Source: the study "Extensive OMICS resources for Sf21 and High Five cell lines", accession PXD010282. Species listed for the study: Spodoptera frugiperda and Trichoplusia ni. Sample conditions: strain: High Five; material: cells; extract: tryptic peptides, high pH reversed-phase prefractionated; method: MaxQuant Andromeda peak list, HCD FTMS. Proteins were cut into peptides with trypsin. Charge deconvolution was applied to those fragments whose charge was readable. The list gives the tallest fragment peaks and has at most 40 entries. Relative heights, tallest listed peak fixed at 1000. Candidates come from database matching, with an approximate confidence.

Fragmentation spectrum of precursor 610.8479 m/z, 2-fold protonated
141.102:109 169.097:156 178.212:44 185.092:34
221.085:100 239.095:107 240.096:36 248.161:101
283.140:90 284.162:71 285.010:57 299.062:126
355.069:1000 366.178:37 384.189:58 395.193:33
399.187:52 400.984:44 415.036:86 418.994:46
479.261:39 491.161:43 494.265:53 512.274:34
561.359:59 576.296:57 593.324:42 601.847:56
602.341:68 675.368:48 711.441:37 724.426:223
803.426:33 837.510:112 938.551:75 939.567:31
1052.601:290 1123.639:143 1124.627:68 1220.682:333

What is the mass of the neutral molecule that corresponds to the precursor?
1219.681 Da = 2 × (m/z − 1.00728).

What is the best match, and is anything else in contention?
PANTIYSLITK (0.99)

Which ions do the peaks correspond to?
* 141.102 = a2
* 169.097 = b2
* 248.161 = y2
* 283.140 = b3
* 366.178 = b4-H2O
* 384.189 = b4
* 479.261 = b5-H2O
* 561.359 = y5
* 601.847 = parent-H2O++
* 602.341 = parent-NH3++
* 724.426 = y6
* 837.510 = y7
* 938.551 = y8
* 1052.601 = y9
* 1123.639 = y10

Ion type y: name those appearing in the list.
y2, y5, y6, y7, y8, y9 and y10.

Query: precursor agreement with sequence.
By calculation the m/z is 610.8479, which means an error of 0.0 ppm.